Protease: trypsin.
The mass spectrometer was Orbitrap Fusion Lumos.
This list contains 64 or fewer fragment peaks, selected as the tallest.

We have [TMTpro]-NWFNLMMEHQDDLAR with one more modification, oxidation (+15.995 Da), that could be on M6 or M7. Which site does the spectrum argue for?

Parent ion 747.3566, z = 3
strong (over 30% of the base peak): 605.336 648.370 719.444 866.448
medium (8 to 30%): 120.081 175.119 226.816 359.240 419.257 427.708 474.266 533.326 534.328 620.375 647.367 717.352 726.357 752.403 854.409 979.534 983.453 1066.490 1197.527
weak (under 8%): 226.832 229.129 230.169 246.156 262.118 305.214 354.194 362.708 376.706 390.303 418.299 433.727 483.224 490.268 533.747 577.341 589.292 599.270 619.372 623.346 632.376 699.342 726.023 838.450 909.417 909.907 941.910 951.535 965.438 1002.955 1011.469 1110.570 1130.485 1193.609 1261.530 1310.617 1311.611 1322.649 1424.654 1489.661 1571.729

M7 carries the modification: [TMTpro]-NWFNLMM[Oxidation]EHQDDLAR. On the basis of b6 at 1110.570 and y9 at 1130.485, the site that fits is M7, not M6.

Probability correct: 99%
Fragment ions: 175.119 -> y1, 246.156 -> y2, 359.240 -> y3, 474.266 -> y4, 589.292 -> y5, 717.352 -> y6, 854.409 -> y7, 427.708 -> y7(2+), 983.453 -> y8, 1130.485 -> y9, 1261.530 -> y10, 419.257 -> b1, 605.336 -> b2, 752.403 -> b3, 866.448 -> b4, 979.534 -> b5, 1110.570 -> b6, 229.129 -> y2-17, 699.342 -> y6-18, 965.438 -> y8-18, 483.224 -> y8-18(2+), 1066.490 -> y9-64, 1197.527 -> y10-64, 1310.617 -> y11-64, 1424.654 -> y12-64, 1571.729 -> y13-64, 1193.609 -> b7-64, 1322.649 -> b8-64, 577.341 -> a2, 838.450 -> a4, 951.535 -> a5, 726.023 -> parent-64(3+), 120.081 -> imm F, 305.214 -> tag ion, 726.357 -> parent-64(3+) 13C, 1311.611 -> y11-64 13C